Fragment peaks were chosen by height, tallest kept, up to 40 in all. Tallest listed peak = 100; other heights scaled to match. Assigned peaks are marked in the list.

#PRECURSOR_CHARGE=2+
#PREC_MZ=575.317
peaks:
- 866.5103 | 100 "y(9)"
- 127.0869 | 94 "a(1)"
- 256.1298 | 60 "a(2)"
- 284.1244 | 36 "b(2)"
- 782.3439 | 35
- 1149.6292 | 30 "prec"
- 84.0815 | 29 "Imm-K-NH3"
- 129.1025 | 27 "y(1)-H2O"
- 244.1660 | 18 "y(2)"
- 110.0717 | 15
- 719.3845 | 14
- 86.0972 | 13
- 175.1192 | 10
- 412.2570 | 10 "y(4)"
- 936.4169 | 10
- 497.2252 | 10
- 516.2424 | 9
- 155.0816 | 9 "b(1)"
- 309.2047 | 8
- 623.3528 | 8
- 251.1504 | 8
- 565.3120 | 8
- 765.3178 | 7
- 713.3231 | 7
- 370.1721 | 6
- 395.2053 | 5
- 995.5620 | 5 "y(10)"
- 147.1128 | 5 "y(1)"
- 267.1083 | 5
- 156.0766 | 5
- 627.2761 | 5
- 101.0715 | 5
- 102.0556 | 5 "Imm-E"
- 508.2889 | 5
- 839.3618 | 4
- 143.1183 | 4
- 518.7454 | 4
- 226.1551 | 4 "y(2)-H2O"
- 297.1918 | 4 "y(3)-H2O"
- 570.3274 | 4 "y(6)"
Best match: (cam)-PEPAKSAPAPK (fair, 80%)

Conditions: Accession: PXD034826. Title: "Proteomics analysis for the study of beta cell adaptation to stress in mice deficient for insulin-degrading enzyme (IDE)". This one is from Mus musculus. The study asks how deficiency of insulin-degrading enzyme (IDE) affects protein homeostasis and the unfolded protein response in pancreatic beta cells. Islets from three IDE knockout and three wild-type non-obese diabetic (NOD) mice were compared by label-free proteomics, each sample injected three times. Sample details: strain: NOD; material: pancreatic islets. The proteins had been digested by trypsin. Instrument = timsTOF. Fragment peaks have been charge-reduced to 1+ wherever their charge could be determined.